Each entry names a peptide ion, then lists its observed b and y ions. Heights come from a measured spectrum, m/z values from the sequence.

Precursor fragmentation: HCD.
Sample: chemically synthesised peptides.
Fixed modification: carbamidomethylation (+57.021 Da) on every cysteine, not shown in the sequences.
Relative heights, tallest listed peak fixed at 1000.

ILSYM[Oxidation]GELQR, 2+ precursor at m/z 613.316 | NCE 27
1112.541 90 [y9], 999.456 1000 [y8], 912.424 200 [y7], 749.361 320 [y6],
624.306 20 [b5], 602.326 430 [y5], 556.774 230 [y9²⁺], 545.304 40 [y4],
500.232 250 [y8²⁺], 456.716 170 [y7²⁺], 416.262 100 [y3], 375.184 110 [y6²⁺],
314.207 150 [b3], 303.178 60 [y2], 227.175 570 [b2], 175.119 80 [y1]

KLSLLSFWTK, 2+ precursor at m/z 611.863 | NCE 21
1094.625 970 [y9], 1076.614 170 [b9], 981.540 1000 [y8], 975.566 140 [b8],
894.508 140 [y7], 789.487 50 [b7], 781.424 200 [y6], 668.340 260 [y5],
642.419 50 [b6], 581.308 40 [y4], 555.386 160 [b5], 442.302 60 [b4],
434.240 40 [y3], 329.218 50 [b3], 248.160 60 [y2], 242.186 280 [b2],
147.113 120 [y1]

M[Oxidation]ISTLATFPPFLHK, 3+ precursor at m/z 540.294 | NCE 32
1057.583 40 [y9], 986.546 60 [y8], 885.498 90 [y7], 738.430 1000 [y6],
734.375 40 [b7], 641.377 450 [y5], 633.328 60 [b6], 562.291 60 [b5],
449.206 50 [b4], 443.253 40 [y7²⁺], 397.256 50 [y3], 369.719 450 [y6²⁺],
348.159 60 [b3], 321.192 40 [y5²⁺], 284.172 140 [y2], 261.127 110 [b2],
147.113 50 [y1]

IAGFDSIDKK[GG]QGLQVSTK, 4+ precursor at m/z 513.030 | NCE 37
1102.621 330 [y9], 904.481 160 [y15²⁺], 860.484 360 [y8], 830.947 340 [y14²⁺],
773.433 370 [y13²⁺], 732.425 760 [y7], 729.917 190 [y12²⁺], 675.404 160 [y6],
673.375 690 [y11²⁺], 615.862 320 [y10²⁺], 562.320 380 [y5], 474.245 140 [b9²⁺],
434.261 460 [y4], 335.193 1000 [y3], 248.160 460 [y2], 242.150 190 [b3],
185.128 470 [b2], 147.113 720 [y1]

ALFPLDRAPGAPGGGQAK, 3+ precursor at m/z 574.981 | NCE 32
1109.610 20 [b11], 839.437 30 [y10], 769.907 210 [y16²⁺], 696.373 1000 [y15²⁺],
647.847 170 [y14²⁺], 614.326 230 [y7], 591.305 70 [y13²⁺], 533.791 50 [y12²⁺],
517.273 70 [y6], 460.251 20 [y5], 332.197 20 [b3], 307.666 260 [y7²⁺],
218.150 30 [y2], 185.128 190 [b2], 147.113 50 [y1]

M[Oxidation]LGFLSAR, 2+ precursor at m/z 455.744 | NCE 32
763.446 150 [y7], 650.362 1000 [y6], 593.341 170 [y5], 446.272 230 [y4],
333.188 260 [y3], 318.148 60 [b3], 261.127 180 [b2], 246.156 40 [y2],
175.119 110 [y1]

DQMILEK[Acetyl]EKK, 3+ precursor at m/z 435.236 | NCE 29
929.567 150 [y7], 816.483 1000 [y6], 703.398 610 [y5], 594.836 400 [y9²⁺],
574.356 300 [y4], 530.807 540 [y8²⁺], 488.217 20 [b4], 465.287 610 [y7²⁺],
408.745 820 [y6²⁺], 375.133 60 [b3], 352.203 120 [y5²⁺], 287.682 20 [y4²⁺],
275.208 230 [y2], 244.093 540 [b2], 147.113 180 [y1]

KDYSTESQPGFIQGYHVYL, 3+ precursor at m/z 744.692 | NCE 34
1293.663 298 [y11], 1240.548 246 [b11], 1196.610 88 [y10], 1093.480 298 [b10],
992.520 298 [y8], 939.405 1000 [b8], 879.436 386 [y7], 811.347 281 [b7],
769.860 88 [b14²⁺], 751.377 404 [y6], 724.315 737 [b6], 694.356 88 [y5],
647.335 298 [y11²⁺], 595.272 386 [b5], 531.293 421 [y4], 494.225 123 [b4],
407.193 246 [b3], 406.177 193 [b7²⁺], 295.165 527 [y2], 244.129 316 [b2],
132.102 597 [y1]

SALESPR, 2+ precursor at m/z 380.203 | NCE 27
672.367 120 [y6], 601.330 1000 [y5], 488.246 850 [y4], 359.204 490 [y3],
301.169 120 [y5²⁺], 272.172 110 [y2], 175.119 110 [y1], 159.076 340 [b2]

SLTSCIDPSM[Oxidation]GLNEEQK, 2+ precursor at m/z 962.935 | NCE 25
1623.699 20 [y14], 1536.667 50 [y13], 1521.656 20 [b14], 1392.613 20 [b13],
1376.636 160 [y12], 1278.570 60 [b12], 1263.552 570 [y11], 1148.525 1000 [y10],
1108.465 50 [b10], 1051.472 60 [y9], 964.440 70 [y8], 961.430 20 [b9],
862.877 280 [y15²⁺], 817.405 160 [y7], 812.353 220 [y14²⁺], 777.345 470 [b7],
768.837 90 [y13²⁺], 662.318 140 [b6], 647.299 160 [y5], 549.234 120 [b5],
533.257 70 [y4], 404.214 70 [y3], 389.203 30 [b4], 302.171 70 [b3],
275.171 70 [y2], 201.123 60 [b2], 147.113 60 [y1]

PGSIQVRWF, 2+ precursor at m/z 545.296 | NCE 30
992.531 1000 [y8], 935.510 530 [y7], 924.505 30 [b8], 848.478 250 [y6],
738.426 120 [b7], 735.394 780 [y5], 607.335 370 [y4], 582.325 50 [b6],
508.267 260 [y3], 483.256 100 [b5], 462.756 140 [b8²⁺], 369.716 130 [b7²⁺],
355.198 140 [b4], 352.166 70 [y2], 242.114 460 [b3], 166.086 260 [y1],
155.081 400 [b2]

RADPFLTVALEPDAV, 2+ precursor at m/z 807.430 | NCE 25
1425.737 20 [b13], 1213.658 930 [b11], 1084.615 250 [b10], 971.531 180 [b9],
914.483 10 [y9], 900.494 170 [b8], 813.435 20 [y8], 801.425 60 [b7],
748.891 30 [b14²⁺], 714.367 50 [y7], 700.378 90 [b6], 643.330 20 [y6],
607.332 100 [b11²⁺], 587.294 20 [b5], 542.811 130 [b10²⁺], 530.246 100 [y5],
486.269 220 [b9²⁺], 450.751 50 [b8²⁺], 401.203 1000 [y4], 343.172 70 [b3],
304.150 20 [y3], 189.123 30 [y2]

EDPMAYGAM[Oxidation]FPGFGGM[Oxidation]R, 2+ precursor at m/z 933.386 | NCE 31
1393.603 150 [y13], 1322.566 320 [y12], 1159.502 580 [y11], 1102.481 110 [y10],
982.365 90 [b9], 884.408 410 [y8], 835.329 120 [b8], 811.352 170 [y15²⁺],
764.292 100 [b7], 737.340 1000 [y7], 707.271 290 [b6], 697.305 30 [y13²⁺],
640.287 110 [y6], 583.266 30 [y5], 544.207 620 [b5], 516.226 20 [y9²⁺],
473.170 210 [b4], 442.708 20 [y8²⁺], 436.197 210 [y4], 342.130 280 [b3],
245.077 270 [b2], 175.119 110 [y1]